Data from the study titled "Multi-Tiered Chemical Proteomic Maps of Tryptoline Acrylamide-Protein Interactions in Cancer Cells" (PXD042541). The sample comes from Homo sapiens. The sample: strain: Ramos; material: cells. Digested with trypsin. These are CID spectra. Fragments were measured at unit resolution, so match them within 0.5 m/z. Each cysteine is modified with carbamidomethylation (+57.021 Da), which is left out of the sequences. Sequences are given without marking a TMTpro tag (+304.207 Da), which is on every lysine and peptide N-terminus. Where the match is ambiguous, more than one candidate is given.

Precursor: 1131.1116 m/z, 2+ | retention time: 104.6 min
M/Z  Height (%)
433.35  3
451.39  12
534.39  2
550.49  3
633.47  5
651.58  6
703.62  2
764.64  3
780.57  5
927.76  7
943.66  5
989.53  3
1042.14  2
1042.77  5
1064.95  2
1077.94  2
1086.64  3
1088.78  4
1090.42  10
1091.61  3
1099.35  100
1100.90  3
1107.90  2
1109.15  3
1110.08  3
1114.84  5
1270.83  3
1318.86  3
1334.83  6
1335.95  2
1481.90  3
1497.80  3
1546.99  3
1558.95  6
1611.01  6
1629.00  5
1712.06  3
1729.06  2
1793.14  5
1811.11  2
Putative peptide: QTVFYM(+15.99)EDYLTVK
Confidence in the match: 0.99
Close rivals: none in contention
PTMs: oxidation on M6 | Formula: C92[13C]14H163N17[15N]4O30S | Monoisotopic mass: 2260.1947 Da | Precursor mass error: +6.2 ppm | Matched intensity: 30% | Bond coverage: 10 of 12 | Protein: Protein arginine N-methyltransferase 1 (PRMT1, Q99873) | Observed mass: 2260.209 Da | Residues the ladder does not order: Q1-T2, M6-E7
Peak assignments: 451.39 -> y1, 550.49 -> y2, 651.58 -> y3, 764.64 -> y4, 927.76 -> y5, 1042.77 -> y6, 1318.86 -> y8, 1481.90 -> y9, 1629.00 -> y10, 534.39 -> b2, 780.57 -> b4, 943.66 -> b5, 1334.83 -> b8, 1497.80 -> b9, 1712.06 -> b11, 1793.14 -> b12-H2O, 1335.95 -> b8 13C